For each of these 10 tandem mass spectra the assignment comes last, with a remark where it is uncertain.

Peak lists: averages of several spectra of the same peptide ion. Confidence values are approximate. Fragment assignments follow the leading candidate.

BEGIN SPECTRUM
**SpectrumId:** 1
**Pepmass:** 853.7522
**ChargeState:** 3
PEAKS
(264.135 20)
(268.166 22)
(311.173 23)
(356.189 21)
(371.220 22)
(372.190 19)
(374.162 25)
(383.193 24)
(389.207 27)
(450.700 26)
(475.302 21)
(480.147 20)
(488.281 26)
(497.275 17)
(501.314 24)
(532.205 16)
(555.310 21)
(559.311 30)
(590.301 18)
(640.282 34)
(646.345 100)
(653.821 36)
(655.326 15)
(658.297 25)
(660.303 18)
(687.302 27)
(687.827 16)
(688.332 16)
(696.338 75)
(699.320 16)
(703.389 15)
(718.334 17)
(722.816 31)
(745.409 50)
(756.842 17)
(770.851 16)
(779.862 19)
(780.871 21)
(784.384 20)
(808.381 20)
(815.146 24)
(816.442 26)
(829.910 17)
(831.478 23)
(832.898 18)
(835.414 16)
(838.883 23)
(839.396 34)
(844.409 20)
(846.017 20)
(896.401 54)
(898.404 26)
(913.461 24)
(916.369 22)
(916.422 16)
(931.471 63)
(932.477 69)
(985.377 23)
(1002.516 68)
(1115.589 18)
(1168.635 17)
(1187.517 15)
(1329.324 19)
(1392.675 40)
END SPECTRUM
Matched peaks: 372.190 is y3-NH3, 389.207 is y3, 488.281 is y4, 559.311 is y5, 640.282 is b7-H2O, 646.345 is y6, 658.297 is b7, 745.409 is y7, 816.442 is y8, 913.461 is y9-H2O, 916.369 is b9, 931.471 is y9, 932.477 is y9 13C, 985.377 is b10-H2O, 1002.516 is y10, 1115.589 is y11, 1168.635 is y12-H2O, 1187.517 is b12
Potential peptides:
#1 AGEVATEEESIAGEALADAVSAVVDR: fairly high
Formula: C106H175N29O44
Intensity explained: 38%

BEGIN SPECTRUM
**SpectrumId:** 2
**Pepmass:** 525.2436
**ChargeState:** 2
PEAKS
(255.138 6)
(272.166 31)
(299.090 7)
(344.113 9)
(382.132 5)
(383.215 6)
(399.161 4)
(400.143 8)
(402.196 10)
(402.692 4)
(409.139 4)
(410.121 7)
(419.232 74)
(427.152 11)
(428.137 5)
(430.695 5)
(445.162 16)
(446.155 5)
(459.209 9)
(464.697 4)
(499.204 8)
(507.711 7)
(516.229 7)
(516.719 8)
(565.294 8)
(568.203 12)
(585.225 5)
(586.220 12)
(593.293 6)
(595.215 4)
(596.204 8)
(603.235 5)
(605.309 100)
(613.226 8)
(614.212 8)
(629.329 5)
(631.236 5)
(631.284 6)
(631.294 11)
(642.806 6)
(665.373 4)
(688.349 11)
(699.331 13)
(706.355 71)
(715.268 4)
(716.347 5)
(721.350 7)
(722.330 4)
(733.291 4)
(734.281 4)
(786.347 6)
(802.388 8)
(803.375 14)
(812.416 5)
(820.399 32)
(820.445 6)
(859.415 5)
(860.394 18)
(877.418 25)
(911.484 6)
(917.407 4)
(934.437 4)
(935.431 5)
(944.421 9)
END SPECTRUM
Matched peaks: 255.138 is y2-NH3, 272.166 is y2, 344.113 is b4, 419.232 is y3, 427.152 is b5-H2O, 428.137 is b5-NH3, 430.695 is y7-NH3²⁺, 445.162 is b5, 459.209 is y8-NH3²⁺, 516.229 is prec-H2O²⁺, 516.719 is prec-NH3²⁺, 603.235 is a6, 605.309 is y4, 613.226 is b6-H2O, 614.212 is b6-NH3, 631.236 is b6, 688.349 is y5-H2O, 706.355 is y5, 802.388 is y6-H2O, 803.375 is y6-NH3, 820.399 is y6, 859.415 is y7-H2O, 860.394 is y7-NH3, 877.418 is y7, 917.407 is y8-NH3, 934.437 is y8
Potential peptides:
#1 DGGNTWFPR: high
Formula: C47H64N14O14
Intensity explained: 67%

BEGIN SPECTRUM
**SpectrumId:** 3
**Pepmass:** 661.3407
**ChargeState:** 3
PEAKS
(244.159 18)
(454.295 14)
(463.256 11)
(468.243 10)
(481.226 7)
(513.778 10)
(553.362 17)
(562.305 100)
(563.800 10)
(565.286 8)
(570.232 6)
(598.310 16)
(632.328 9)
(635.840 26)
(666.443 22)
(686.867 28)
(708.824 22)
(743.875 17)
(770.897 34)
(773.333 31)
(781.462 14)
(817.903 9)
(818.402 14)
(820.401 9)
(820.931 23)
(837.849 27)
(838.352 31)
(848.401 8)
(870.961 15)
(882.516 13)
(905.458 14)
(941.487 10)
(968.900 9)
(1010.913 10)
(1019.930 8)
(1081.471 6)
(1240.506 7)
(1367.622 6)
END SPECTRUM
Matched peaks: 244.159 is y2, 454.295 is y4, 468.243 is internal PAAVE, 553.362 is y5, 598.310 is b7, 666.443 is y6, 781.462 is y7, 882.516 is y8, 905.458 is y18²⁺
Potential peptides:
#1 ATSPAAVEDGSNTDIVPIPK: fairly high
Formula: C85H140N22O32
Intensity explained: 21%

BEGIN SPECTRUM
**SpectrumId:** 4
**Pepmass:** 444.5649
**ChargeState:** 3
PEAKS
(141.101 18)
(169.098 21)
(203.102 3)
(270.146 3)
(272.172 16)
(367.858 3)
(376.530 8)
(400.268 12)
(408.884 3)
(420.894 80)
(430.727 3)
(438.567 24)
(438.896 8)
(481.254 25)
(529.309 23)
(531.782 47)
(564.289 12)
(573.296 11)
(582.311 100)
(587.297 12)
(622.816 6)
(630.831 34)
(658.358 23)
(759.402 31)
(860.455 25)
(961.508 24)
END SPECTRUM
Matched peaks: 141.101 is a2, 169.098 is b2, 203.102 is internal TT, 270.146 is b3, 272.172 is y2, 400.268 is y3, 420.894 is y11³⁺, 430.727 is y7²⁺, 438.567 is prec-H2O³⁺, 438.896 is prec-NH3³⁺, 481.254 is y8²⁺, 529.309 is y4, 531.782 is y9²⁺, 573.296 is b6, 582.311 is y10²⁺, 630.831 is y11²⁺, 658.358 is y5, 759.402 is y6, 860.455 is y7, 961.508 is y8
Potential peptides:
#1 APTTTTTEEKPR: high
Formula: C55H94N16O22
Intensity explained: 92%

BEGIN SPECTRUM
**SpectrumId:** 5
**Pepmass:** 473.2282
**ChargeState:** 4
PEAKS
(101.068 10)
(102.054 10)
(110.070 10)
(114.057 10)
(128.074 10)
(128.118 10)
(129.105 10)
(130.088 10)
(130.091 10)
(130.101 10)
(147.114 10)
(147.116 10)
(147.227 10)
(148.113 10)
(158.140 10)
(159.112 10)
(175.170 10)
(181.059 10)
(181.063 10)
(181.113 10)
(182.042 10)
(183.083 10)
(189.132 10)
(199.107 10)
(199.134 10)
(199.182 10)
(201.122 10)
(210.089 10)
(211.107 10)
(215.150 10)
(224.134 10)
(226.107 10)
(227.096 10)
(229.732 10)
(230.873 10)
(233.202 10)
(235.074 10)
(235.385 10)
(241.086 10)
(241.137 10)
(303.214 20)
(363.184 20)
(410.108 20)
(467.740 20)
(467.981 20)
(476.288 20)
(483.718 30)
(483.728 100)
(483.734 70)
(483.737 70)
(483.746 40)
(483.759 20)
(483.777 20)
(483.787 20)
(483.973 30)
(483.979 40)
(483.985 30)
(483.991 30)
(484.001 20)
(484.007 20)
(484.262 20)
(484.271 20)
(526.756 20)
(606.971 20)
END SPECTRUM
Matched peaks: 102.054 is E immonium, 110.070 is H immonium, 129.105 is y1-H2O, 130.088 is y1-NH3, 147.114 is y1, 363.184 is y3, 476.288 is y4, 526.756 is y9²⁺, 606.971 is y15³⁺
Potential peptides:
#1 ADHKEEQSVM[+15.9949]DKISEK: fairly high
Formula: C77H128N22O31S
Intensity explained: 11%

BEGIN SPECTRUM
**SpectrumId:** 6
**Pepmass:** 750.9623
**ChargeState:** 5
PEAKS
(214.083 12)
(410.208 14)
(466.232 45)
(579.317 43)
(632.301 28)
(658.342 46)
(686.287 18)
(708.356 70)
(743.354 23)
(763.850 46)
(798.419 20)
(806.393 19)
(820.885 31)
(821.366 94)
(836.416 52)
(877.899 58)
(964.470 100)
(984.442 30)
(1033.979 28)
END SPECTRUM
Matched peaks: 466.232 is y3, 579.317 is y4, 708.356 is y5, 821.366 is b14²⁺, 836.416 is y6, 877.899 is b15²⁺, 964.470 is y8
Potential peptides:
#1 DPPVHTFPHHEFAEIPDVSDTAALYGAQELQYR: low

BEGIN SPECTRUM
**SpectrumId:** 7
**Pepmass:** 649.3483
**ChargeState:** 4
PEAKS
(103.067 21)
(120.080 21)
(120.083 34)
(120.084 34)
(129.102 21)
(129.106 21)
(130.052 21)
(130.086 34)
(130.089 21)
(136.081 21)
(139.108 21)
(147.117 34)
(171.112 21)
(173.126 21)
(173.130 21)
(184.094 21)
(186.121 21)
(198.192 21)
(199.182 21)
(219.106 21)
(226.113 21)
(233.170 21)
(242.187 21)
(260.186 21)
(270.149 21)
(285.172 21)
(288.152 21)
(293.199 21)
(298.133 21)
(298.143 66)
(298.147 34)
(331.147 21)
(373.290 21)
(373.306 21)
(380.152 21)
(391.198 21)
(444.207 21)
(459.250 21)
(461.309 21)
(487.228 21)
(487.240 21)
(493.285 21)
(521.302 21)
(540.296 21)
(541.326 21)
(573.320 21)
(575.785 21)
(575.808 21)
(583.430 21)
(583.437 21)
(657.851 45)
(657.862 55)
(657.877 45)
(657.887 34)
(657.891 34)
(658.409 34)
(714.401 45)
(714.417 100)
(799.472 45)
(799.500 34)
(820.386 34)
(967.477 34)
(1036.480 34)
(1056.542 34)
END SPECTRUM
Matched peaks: 120.080 is F immonium, 129.106 is y1-H2O, 130.086 is y1-NH3, 147.117 is y1, 242.187 is y2-H2O, 288.152 is a3, 298.143 is b3-H2O, 373.290 is y3, 391.198 is internal FDK, 541.326 is y10-H2O²⁺, 575.785 is b10-NH3²⁺, 583.430 is y5, 657.862 is y13²⁺, 714.401 is y14²⁺, 799.500 is y7, 820.386 is b7, 967.477 is b8, 1036.480 is b9-H2O
Potential peptides:
#1 DSIFDKNFSLLGTGDGKDTPLLLK: fairly high
Formula: C117H188N28O38
Intensity explained: 32%

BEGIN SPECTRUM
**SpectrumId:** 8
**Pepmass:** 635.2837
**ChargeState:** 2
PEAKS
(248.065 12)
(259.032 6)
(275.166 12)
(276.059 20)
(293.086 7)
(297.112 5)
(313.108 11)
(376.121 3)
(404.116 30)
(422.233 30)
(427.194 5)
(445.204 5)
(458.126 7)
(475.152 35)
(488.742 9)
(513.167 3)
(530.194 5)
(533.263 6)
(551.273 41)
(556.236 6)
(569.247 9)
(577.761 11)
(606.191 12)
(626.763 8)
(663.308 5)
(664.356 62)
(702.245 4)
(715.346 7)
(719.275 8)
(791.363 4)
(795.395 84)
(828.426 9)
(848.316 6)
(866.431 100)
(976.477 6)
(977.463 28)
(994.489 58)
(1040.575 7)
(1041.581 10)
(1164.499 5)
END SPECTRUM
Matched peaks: 248.065 is a2, 275.166 is y3, 276.059 is b2, 376.121 is a3, 404.116 is b3, 422.233 is y4, 445.204 is internal AMLE, 458.126 is b4-NH3, 475.152 is b4, 488.742 is y9-H2O²⁺, 533.263 is y5-H2O, 551.273 is y5, 569.247 is y10-NH3²⁺, 577.761 is y10²⁺, 606.191 is b5, 626.763 is prec-NH3²⁺, 664.356 is y6, 702.245 is b6-NH3, 719.275 is b6, 795.395 is y7, 848.316 is b7, 866.431 is y8, 976.477 is y9-H2O, 977.463 is y9-NH3, 994.489 is y9
Potential peptides:
#1 DC[+57.0215]QAMLEFAGK: high
Formula: C53H84N14O18S2
Intensity explained: 87%

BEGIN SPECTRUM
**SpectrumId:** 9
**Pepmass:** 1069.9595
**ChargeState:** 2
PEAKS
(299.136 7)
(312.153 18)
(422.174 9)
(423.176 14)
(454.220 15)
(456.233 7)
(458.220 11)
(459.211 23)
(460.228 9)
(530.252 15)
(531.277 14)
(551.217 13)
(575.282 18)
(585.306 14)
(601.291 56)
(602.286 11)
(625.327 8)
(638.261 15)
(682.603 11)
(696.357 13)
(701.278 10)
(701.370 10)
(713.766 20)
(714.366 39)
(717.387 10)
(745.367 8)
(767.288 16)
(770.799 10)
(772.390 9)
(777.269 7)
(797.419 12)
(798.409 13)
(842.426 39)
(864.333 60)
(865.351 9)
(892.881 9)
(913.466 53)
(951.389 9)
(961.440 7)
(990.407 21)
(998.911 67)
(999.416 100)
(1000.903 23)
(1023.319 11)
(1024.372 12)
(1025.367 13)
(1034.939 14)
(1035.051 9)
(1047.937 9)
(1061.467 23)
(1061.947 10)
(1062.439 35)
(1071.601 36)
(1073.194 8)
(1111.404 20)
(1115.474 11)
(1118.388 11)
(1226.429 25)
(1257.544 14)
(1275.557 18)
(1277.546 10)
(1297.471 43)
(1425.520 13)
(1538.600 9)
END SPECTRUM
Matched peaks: 312.153 is internal PDV, 422.174 is y3, 454.220 is b5, 459.211 is internal PDVF, 551.217 is y4, 601.291 is b6, 602.286 is b6 13C, 696.357 is b7-H2O, 714.366 is b7, 767.288 is y6, 842.426 is b8, 864.333 is y7, 865.351 is y7 13C, 892.881 is y15²⁺, 913.466 is b9, 990.407 is y17-NH3²⁺, 998.911 is y17²⁺, 999.416 is y17²⁺ 13C, 1024.372 is y8, 1025.367 is y8 13C, 1111.404 is y9, 1226.429 is y10, 1257.544 is b12-H2O, 1275.557 is b12, 1297.471 is y11, 1425.520 is y12, 1538.600 is y13
Potential peptides:
#1 AAPDVFLQADSC[+57.0215]PESEC[+57.0215]SR: high
Formula: C87H135N25O34S2
Intensity explained: 61%

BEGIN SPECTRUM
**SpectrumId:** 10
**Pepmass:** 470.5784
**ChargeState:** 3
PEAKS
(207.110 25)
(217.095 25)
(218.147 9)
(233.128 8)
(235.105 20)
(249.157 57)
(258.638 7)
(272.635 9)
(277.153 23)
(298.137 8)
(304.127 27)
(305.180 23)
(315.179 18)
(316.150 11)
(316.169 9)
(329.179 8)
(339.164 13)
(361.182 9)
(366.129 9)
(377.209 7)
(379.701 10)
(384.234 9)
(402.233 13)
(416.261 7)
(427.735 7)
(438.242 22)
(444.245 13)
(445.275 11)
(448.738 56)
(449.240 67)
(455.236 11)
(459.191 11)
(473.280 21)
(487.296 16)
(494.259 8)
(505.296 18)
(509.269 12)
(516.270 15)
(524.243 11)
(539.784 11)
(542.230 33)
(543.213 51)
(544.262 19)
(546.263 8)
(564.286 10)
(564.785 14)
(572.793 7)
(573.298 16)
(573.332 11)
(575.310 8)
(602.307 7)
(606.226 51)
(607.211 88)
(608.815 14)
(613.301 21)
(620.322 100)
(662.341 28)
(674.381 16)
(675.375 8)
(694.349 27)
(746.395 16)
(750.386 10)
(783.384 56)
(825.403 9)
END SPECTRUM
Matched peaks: 258.638 is y5²⁺, 305.180 is y3, 402.233 is y4, 449.240 is prec-CH4SO³⁺, 516.270 is y5, 539.784 is y10²⁺, 544.262 is b10-H2O²⁺, 613.301 is y11²⁺, 750.386 is y7
Potential peptides:
#1 AIM[+15.9949]INTPHNPTGK: fairly high
Formula: C60H100N18O19S
Intensity explained: 14%

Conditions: The sample analysed here came from Zea mays. MS2 fragmentation method: CID.